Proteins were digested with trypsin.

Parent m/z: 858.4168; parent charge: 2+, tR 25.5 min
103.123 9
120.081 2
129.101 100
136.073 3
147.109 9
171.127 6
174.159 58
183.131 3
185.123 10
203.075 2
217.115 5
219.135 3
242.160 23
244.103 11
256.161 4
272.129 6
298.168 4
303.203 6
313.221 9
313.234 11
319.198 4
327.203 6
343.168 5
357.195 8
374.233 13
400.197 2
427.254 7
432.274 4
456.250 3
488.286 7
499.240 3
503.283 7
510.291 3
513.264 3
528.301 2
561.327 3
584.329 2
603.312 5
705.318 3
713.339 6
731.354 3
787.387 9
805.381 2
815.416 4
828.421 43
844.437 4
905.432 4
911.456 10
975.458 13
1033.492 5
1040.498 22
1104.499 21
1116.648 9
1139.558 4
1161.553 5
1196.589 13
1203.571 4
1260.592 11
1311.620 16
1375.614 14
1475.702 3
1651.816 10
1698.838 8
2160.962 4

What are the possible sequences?
LAGVDGVEM(+15.99)PQDIAER
Confidence: 99%

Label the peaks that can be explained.
y3-H2O = 357.195, b5 = 456.250, y4 = 488.286, b6 = 513.264, y5 = 603.312, y7 = 828.421, y8-CH4SO = 911.456, y8 = 975.458, y9-CH4SO = 1040.498, y9 = 1104.499, y11-CH4SO = 1196.589, y10 = 1203.571, y11 = 1260.592, y12-CH4SO = 1311.620, y12 = 1375.614
Likely also present: QISNLQQSISDAEQR, charge 2, m/z 858.93; its peaks: y6 = 705.318, y8 = 905.432, y9 = 1033.492, y10 = 1161.553, y13 = 1475.702